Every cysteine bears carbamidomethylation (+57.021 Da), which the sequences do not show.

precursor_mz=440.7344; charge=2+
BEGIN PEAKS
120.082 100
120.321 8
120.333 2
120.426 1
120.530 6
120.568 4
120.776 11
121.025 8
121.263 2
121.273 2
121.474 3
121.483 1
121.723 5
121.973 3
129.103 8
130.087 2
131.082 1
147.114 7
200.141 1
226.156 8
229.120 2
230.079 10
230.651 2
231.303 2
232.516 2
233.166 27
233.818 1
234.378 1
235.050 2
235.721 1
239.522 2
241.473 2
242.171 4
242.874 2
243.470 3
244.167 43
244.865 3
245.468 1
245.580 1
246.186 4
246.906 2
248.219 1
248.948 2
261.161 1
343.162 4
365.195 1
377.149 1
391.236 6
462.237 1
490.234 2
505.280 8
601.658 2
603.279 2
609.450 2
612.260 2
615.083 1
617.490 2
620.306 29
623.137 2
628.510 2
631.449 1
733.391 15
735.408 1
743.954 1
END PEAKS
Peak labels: y1 147.114, y2 244.167, y3 391.236, y4 505.280, y5 620.306, y6 733.391, b2 261.161, b4 490.234, y1-H2O 129.103, y1-NH3 130.087, y2-H2O 226.156, y5-NH3 603.279, a2 233.166, a4 462.237, int LD 229.120, int DN 230.079, int LDN 343.162, int DNF 377.149, immonium F 120.082
Best match: FLDNFPK
Estimated confidence: 99%
Formula: C43H61N9O11; Monoisotopic mass: 879.4491 Da; Precursor mass error: +5.9 ppm; Intensity explained: 70%; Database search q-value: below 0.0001; Neutral mass: 879.454 Da; Order not shown by the fragments: none

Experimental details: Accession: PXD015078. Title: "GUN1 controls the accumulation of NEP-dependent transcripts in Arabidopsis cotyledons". Source organism: Arabidopsis thaliana. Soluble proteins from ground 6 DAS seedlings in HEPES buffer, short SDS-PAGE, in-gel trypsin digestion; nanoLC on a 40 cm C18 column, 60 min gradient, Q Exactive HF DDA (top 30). Sample conditions: strain: Col-0; genotype: wild type; material: seedlings (cotyledons); treatment: lincomycin; time: 6 days after sowing; extract: soluble protein fraction. Proteolysis was carried out with trypsin.